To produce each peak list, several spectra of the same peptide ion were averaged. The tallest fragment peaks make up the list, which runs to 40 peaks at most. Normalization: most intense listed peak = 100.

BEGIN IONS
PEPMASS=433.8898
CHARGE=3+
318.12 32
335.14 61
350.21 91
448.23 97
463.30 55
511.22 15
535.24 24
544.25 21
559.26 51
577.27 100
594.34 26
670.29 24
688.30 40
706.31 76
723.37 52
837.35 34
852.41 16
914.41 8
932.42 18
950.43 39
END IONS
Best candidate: LVHLMEELC(cam)R (confidence 0.99)
Modified residues: carbamidomethylation on C9
Molecular formula: C55H94N16O16S2
Share of listed intensity explained: 96%
Residues the ladder does not order: L1-V2, C9-R10
Marked peaks:
y2-NH3	318.12
y2	335.14
b3	350.21
y3	448.23
b4	463.30
internal HLME	511.22
y8-H2O^2	535.24
y8^2	544.25
y4-H2O	559.26
y4	577.27
b5	594.34
y5-H2O	688.30
y5	706.31
b6	723.37
y6	837.35
b7	852.41
y7-H2O	932.42
y7	950.43

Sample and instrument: Organism(s): Zea mays. Method used for fragmentation: CID.